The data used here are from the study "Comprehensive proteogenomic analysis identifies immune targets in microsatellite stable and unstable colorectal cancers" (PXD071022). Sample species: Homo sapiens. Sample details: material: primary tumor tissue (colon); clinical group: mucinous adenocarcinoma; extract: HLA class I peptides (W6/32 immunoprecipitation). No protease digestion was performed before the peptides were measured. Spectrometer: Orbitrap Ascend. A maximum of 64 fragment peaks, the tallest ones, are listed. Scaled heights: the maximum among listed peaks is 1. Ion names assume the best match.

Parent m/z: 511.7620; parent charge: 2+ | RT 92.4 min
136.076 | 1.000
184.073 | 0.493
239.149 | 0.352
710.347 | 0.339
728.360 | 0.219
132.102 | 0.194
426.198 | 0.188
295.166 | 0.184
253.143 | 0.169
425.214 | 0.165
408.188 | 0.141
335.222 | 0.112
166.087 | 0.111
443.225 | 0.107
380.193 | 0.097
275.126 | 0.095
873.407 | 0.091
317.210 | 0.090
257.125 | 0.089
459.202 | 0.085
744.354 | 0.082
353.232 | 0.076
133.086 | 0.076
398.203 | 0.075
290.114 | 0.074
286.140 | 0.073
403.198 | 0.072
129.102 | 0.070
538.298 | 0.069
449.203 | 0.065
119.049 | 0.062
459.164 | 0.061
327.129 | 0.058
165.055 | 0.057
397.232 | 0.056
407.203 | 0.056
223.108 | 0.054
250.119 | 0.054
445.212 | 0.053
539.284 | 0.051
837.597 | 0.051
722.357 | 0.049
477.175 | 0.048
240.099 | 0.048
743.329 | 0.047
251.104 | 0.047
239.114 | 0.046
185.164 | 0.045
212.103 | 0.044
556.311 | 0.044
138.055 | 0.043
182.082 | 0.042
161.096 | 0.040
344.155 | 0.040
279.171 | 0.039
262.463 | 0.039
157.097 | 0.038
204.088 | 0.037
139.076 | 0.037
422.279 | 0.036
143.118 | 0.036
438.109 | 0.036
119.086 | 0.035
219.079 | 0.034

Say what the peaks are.
132.10 y1
136.08 Y immonium
239.11 b2-H2O
240.10 b2-NH3
257.13 b2
286.14 internal-IGD
295.17 y2
327.13 b3-NH3
344.16 b3
425.21 b4-H2O
426.20 b4-NH3
443.23 b4
449.20 y4-H2O
538.30 b5-H2O
539.28 b5-NH3
556.31 b5
710.35 b7-H2O
728.36 b7
873.41 b8-H2O

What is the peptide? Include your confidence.
QQSVIGDYL
Assignment confidence: 0.99

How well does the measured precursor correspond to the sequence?
Expected m/z 511.7613; deviation +1.4 ppm.

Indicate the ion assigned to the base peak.
The peak at m/z 136.076 comes from Y immonium, that is, the immonium ion of tyrosine.

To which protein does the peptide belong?
Nucleolar transcription factor 1 (UBTF, P17480), residues 493 to 501.

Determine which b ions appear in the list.
b2, b3, b4, b5 and b7.